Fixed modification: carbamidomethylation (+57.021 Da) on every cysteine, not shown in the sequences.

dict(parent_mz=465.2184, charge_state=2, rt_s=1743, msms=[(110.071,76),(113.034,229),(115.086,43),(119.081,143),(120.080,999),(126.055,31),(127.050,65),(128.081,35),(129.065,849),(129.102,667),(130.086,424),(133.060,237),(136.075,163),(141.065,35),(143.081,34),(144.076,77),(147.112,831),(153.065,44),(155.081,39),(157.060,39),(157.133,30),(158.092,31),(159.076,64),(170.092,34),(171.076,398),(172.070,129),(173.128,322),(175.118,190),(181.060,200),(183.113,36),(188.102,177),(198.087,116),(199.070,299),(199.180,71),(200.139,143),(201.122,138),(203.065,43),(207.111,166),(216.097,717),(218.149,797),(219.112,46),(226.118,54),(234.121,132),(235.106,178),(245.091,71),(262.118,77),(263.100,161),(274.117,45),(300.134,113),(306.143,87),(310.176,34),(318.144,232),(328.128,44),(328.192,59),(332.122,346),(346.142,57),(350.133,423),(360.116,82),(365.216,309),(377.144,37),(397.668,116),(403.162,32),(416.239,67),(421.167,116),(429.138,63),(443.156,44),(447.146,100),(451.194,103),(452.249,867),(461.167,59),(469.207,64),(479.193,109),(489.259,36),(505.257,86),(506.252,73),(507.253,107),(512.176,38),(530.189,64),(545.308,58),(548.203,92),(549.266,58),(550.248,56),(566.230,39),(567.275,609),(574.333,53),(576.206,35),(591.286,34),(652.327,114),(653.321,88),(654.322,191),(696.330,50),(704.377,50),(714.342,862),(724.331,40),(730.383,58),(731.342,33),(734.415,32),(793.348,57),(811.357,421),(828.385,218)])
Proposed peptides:
#1 TNFDSFAK: 0.99
Calculated monoisotopic mass: 928.4290 Da
Bonds covered: 7 of 7
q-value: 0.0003
Measured neutral mass: 928.422 Da
Residues the ladder does not order: none
Ions assigned: y1 147.112; y2 218.149; y3 365.216; y4 452.249; y5 567.275; y6 714.342; y7 828.385; b2 216.097; y1-H2O 129.102; y1-NH3 130.086; y2-H2O 200.139; y2-NH3 201.122; y5-H2O 549.266; y5-NH3 550.248; y6-H2O 696.330; y7-NH3 811.357; b2-H2O 198.087; b2-NH3 199.070; b3-NH3 346.142; b4-NH3 461.167; a2 188.102; int DS 203.065; int SF-CO 207.111; int FA 219.112; int NF-CO 234.121; int SF 235.106; int NF 262.118; int FD 263.100; int SFA 306.143; int FDS-H2O 332.122; int FDS 350.133; int NFD 377.144; int DSFA 421.167; Imm-F 120.080

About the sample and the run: Protein digestion was performed with trypsin. Acquisition details: instrument Orbitrap Exploris 480, fragmentation HCD.